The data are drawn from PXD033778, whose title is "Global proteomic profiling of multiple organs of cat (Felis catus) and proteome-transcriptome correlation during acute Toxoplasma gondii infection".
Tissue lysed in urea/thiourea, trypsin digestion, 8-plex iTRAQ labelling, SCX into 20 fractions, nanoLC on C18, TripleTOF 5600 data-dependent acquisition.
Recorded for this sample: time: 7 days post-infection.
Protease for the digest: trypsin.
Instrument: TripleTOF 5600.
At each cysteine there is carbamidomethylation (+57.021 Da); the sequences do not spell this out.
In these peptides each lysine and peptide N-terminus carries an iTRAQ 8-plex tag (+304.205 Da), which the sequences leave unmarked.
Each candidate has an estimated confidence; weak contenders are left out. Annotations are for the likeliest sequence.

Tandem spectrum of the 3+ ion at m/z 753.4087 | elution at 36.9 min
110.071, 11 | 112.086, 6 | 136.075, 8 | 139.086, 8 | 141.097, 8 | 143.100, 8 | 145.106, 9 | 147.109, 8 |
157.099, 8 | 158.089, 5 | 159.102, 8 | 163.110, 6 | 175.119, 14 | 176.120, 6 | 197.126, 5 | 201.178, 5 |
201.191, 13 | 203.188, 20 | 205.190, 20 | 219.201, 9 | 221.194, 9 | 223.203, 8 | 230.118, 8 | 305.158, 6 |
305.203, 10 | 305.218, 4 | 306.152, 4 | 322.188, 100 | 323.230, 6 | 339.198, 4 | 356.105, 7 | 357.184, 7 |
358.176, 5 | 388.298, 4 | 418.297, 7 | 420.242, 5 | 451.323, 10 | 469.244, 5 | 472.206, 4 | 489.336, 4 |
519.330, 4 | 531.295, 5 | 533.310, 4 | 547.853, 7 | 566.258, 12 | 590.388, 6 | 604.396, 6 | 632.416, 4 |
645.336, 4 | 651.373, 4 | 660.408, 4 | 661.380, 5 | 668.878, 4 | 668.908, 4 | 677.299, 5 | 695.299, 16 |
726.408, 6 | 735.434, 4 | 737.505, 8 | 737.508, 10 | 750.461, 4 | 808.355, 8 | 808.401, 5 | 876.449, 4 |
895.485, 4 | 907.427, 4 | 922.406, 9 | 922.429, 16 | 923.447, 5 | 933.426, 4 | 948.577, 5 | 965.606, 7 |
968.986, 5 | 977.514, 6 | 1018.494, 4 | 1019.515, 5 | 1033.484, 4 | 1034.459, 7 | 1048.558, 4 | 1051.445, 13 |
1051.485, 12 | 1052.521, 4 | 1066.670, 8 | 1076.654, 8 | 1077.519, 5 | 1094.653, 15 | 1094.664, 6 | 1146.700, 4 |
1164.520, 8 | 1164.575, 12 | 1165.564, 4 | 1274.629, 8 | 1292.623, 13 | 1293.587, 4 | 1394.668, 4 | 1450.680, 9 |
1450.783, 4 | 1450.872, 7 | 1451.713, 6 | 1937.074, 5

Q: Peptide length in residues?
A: The peptide is 14 residues long.

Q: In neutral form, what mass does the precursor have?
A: From (m/z − 1.00728) × 3 we get 2257.204 Da.

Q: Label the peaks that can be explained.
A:
175.119 → y1
322.188 → y2
566.258 → y4
695.299 → y5
922.429 → y7
1051.485 → y8
1164.575 → y9
1292.623 → y10
1450.680 → y12
737.508 → b1
1094.664 → b5
547.853 → b5(2+)
604.396 → b6(2+)
668.908 → b7(2+)
1450.872 → b8
1937.074 → b12
305.158 → y2-NH3
677.299 → y5-H2O
1034.459 → y8-NH3
1076.654 → b5-H2O
358.176 → internal-AGTQ
112.086 → Imm-R-NH3

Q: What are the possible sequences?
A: KAGTQIENIEEDFR, probability 99%

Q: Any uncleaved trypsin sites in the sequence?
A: Missed cleavages: 1; C-terminal to K1.

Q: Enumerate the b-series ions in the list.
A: b1, b5, b6, b7, b8 and b12.